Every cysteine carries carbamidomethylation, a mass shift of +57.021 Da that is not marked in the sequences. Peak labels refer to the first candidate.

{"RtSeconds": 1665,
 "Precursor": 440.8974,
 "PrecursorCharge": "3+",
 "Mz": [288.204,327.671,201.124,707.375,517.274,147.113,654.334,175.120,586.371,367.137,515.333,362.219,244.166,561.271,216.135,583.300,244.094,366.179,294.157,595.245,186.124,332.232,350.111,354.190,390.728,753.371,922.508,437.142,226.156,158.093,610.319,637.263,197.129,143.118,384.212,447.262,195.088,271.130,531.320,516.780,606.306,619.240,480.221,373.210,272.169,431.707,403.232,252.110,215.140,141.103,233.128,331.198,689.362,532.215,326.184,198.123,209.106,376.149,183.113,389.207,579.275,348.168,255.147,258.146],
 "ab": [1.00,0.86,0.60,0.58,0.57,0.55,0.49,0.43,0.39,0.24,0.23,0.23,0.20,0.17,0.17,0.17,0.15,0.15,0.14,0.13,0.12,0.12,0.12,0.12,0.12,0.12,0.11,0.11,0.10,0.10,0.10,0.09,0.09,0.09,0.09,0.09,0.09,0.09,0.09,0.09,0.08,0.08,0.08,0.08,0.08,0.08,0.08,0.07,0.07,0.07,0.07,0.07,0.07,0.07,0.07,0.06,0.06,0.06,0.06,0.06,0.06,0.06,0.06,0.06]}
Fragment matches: y1 +K at 147.113, y3 +GK at 332.232, y4 +D at 447.262, y5 +Y at 610.319, y6 +P at 707.375, y6^2 at 354.190, y8 +SK at 922.508, y10^2 +DQ at 583.300, b2 +(+42.01)-ID at 271.130, y6-H2O at 689.362, y9-H2O^2 at 516.780, y9-NH3^2 at 517.274, b10-NH3^2 at 579.275, PYDGK internal at 561.271
Possible peptides: {"(+42.01)-IDQSKPYDGKK": 0.85}
PTMs: acetylation on the N-terminus | Molecular formula: C58H93N15O20 | Calculated monoisotopic mass: 1319.6721 Da | Precursor error: -1.3 ppm | Share of listed intensity explained: 26% | Bonds covered: 8 of 10 | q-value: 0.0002 | Observed mass: 1319.670 Da | Residues the ladder does not order: S4-K5, G9-K10

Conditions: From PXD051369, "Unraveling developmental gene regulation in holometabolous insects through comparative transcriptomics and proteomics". Derived from Bombyx mori. Sample details: material: whole animal; time: pupa, day 3 post-pupation; stage: pupa. Digestion protease: trypsin. For these measurements the instrument was Orbitrap Exploris 480 and fragmentation was done by HCD.